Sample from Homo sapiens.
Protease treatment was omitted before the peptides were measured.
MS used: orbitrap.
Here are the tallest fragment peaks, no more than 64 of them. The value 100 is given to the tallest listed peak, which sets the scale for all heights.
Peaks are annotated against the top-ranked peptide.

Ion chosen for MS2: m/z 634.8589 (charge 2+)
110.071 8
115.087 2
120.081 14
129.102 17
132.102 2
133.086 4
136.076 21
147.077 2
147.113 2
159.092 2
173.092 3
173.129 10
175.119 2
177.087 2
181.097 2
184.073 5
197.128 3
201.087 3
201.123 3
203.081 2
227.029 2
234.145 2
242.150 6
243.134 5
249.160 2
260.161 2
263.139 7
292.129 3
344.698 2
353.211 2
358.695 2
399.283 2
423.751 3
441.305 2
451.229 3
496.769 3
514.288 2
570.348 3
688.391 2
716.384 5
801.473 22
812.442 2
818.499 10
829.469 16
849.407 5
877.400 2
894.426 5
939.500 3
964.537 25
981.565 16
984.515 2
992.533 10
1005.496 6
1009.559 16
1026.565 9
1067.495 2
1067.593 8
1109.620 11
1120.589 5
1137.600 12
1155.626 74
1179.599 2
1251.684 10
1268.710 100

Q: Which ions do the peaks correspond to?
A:
132.10  y1 +L
260.16  y2 +Q
984.52  y7
441.31  b3 +KRR
570.35  b4 +E
423.75  b6(2+) +YL
1009.56  b7 +Y
242.15  y2-H2O
243.13  y2-NH3
716.38  b5-NH3
358.70  b5-NH3(2+)
829.47  b6-NH3
992.53  b7-NH3
496.77  b7-NH3(2+)
1120.59  b8-NH3
981.57  a7
1268.71  prec
136.08  Y immonium

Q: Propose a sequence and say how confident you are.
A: KRREYLYQL
How sure: almost certain
Other candidates: n/a

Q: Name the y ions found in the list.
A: y1, y2 and y7.

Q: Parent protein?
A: Serine/threonine-protein phosphatase 4 regulatory subunit 1 (PPP4R1, Q8TF05), residues 736 to 744.

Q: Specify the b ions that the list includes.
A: b3, b4, b6 and b7.